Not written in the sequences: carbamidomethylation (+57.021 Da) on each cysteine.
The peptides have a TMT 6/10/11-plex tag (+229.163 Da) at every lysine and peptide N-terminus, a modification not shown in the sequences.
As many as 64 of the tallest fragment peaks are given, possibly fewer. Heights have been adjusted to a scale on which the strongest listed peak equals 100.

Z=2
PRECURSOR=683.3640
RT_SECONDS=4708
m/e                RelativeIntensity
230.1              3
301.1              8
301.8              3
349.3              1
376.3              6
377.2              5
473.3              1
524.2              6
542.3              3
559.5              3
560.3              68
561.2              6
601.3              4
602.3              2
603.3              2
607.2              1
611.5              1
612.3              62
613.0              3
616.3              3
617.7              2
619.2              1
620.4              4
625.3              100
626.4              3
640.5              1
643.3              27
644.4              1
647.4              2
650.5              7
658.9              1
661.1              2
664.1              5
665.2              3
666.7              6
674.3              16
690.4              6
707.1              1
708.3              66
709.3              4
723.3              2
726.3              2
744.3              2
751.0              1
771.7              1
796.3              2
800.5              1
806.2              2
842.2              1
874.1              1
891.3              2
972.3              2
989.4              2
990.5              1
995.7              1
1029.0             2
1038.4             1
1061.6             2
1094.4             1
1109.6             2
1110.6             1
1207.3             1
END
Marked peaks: 376.3 = y1, 560.3 = y3, 377.2 = b1, 524.2 = b2, 625.3 = b3, 806.2 = b4, 542.3 = y3-H2O, 643.3 = y4-H3PO4, 723.3 = y4-H2O, 744.3 = y5-H3PO4, 708.3 = b4-H3PO4, 674.3 = p-H2O²⁺, 561.2 = y3 isotope, 626.4 = b3 isotope, 644.4 = y4-H3PO4 isotope, 709.3 = b4-H3PO4 isotope
Rank 1: FFTT[+79.9663]PSK
Chance of being right: 0.80
Other possibilities: FFTTPS[+79.9663]K (0.15)
Source protein: Ribosomal L1 domain-containing protein 1 (RSL1D1, O76021) | Position in protein: 462-468

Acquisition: Derived from Homo sapiens. Sample conditions: strain: HEK293T; material: cells; extract: phosphopeptide enrichment (Fe-NTA); fraction: 1. The sample was digested using trypsin. Peptides were fragmented with CID and the spectra were recorded on Orbitrap Fusion Lumos. Fragment masses are of low resolution, good to about 0.5 m/z.